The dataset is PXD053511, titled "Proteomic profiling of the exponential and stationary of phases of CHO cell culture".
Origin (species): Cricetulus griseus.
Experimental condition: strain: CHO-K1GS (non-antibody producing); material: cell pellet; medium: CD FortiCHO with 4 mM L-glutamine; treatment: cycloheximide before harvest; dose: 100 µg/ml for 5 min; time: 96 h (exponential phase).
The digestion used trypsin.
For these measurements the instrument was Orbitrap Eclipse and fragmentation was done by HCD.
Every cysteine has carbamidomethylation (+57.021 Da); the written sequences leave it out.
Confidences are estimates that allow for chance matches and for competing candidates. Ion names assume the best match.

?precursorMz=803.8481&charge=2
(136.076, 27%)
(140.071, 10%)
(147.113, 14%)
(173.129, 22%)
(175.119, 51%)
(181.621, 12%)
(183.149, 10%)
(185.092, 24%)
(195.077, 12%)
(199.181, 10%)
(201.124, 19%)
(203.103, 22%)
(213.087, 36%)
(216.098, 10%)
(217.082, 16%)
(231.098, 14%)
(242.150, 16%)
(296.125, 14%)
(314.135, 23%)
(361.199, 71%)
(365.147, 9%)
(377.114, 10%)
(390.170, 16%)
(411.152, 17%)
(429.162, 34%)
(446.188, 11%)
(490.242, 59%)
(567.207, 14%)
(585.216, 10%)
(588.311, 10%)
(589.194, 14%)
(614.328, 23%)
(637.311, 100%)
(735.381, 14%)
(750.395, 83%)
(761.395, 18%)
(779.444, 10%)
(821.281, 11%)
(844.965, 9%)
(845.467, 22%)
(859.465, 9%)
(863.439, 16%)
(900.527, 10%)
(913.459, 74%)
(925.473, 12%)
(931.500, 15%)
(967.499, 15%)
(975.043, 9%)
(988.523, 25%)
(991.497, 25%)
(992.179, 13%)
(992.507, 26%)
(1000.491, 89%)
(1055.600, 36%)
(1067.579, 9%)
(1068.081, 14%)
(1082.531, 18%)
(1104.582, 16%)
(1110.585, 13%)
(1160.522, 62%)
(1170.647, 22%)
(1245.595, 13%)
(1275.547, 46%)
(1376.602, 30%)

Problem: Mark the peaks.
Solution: 175.119 y1 +R; 361.199 y2 +W; 490.242 y3 +E; 637.311 y4 +F; 750.395 y5 +L; 913.459 y6 +Y; 1000.491 y7 +S; 1160.522 y8 +C; 1275.547 y9 +D; 1376.602 y10 +T; 231.098 b2 +ET; 213.087 b2-H2O; 314.135 b3-H2O; 429.162 b4-H2O; 589.194 b5-H2O; 203.103 a2; 217.082 internal TD; 377.114 internal TDC; 136.076 Y immonium

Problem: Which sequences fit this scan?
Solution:
1. ETTDCSYLFEWR, high

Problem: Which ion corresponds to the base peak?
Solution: Peak m/z 637.311 -> y4: the last 4 residues (FEWR), charge 1+.

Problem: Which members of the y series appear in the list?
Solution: y1, y2, y3, y4, y5, y6, y7, y8, y9 and y10.